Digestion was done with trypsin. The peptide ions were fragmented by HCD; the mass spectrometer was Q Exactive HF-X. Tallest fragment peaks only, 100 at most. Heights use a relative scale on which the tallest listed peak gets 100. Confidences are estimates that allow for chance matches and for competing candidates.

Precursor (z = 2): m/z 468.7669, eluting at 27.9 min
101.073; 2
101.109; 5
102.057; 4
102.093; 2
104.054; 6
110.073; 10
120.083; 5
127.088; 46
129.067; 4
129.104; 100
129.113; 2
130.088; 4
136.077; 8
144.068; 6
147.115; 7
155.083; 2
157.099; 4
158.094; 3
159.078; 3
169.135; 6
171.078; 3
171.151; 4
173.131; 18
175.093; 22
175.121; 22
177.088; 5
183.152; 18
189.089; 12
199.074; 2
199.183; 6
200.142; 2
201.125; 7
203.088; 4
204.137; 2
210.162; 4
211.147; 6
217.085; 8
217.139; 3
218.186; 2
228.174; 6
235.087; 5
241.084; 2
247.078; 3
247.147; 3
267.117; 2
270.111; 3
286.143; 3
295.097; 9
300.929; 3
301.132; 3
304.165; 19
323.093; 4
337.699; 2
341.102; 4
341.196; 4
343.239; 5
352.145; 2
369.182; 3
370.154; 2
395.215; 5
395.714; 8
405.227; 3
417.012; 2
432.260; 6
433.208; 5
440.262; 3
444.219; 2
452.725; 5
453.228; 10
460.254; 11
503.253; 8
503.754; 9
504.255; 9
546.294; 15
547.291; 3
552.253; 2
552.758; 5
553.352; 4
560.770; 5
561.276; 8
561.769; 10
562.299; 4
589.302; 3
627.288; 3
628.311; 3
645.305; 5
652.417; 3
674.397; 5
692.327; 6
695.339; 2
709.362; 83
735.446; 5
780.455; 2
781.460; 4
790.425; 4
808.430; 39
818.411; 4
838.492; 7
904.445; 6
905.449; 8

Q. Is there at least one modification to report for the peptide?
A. No.

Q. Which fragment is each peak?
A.
101.109 → a1
102.057 → immonium E
136.077 → immonium Y
158.094 → y1-NH3
175.121 → y1
210.162 → b2-H2O
211.147 → b2-NH3
228.174 → b2
304.165 → y2
395.714 → y6-H2O++
433.208 → y3
460.254 → p-NH3++
546.294 → y4
692.327 → y5-NH3
709.362 → y5
790.425 → y6-H2O
808.430 → y6

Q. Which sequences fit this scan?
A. KVYLEER
Match confidence: 0.99
Likely interfering peptide: VGEVIVHGK [z=2] - y1 147.115, b2 157.099, y2 204.137, b3 286.143, y3 341.196, y5 553.352, y6 652.417, y8 838.492